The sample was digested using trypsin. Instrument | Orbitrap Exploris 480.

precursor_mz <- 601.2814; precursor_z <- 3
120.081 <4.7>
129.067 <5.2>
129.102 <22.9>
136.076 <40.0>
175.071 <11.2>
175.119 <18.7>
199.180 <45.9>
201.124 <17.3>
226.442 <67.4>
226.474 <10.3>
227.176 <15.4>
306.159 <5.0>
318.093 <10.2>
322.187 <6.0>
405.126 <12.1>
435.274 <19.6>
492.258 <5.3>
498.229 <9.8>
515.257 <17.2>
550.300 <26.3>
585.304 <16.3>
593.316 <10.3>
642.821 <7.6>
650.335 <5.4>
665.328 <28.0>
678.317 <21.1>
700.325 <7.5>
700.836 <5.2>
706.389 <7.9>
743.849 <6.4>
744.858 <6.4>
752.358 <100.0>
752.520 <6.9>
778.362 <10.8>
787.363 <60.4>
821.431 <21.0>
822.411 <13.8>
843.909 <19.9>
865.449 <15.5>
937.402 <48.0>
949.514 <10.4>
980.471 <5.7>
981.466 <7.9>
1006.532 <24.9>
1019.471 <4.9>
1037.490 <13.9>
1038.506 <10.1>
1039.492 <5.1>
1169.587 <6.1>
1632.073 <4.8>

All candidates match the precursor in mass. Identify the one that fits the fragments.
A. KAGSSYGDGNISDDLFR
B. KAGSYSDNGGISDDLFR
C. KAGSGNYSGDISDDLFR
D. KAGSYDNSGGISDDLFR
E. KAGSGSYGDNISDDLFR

C: KAGSGNYSGDISDDLFR.

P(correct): 99%
Peak labels: [(752.358, "y6"), (937.402, "b10"), (136.076, "Y immonium"), (665.328, "y5"), (550.300, "y4"), (678.317, "b7"), (435.274, "y3"), (175.119, "y1"), (201.124, "int(IS)"), (515.257, "b6"), (865.449, "y7"), (1037.490, "y9"), (318.093, "int(SDD)"), (498.229, "b6-NH3"), (322.187, "y2"), (980.471, "y8"), (129.067, "int(AG)"), (1019.471, "y9-H2O"), (120.081, "F immonium")]
Further peaks fit a co-eluting peptide: ILSSDDYGKDLTSVMR [z=3] - b2 227.176, y2 306.159, y4 492.258, y6 706.389, y8 949.514, y9 1006.532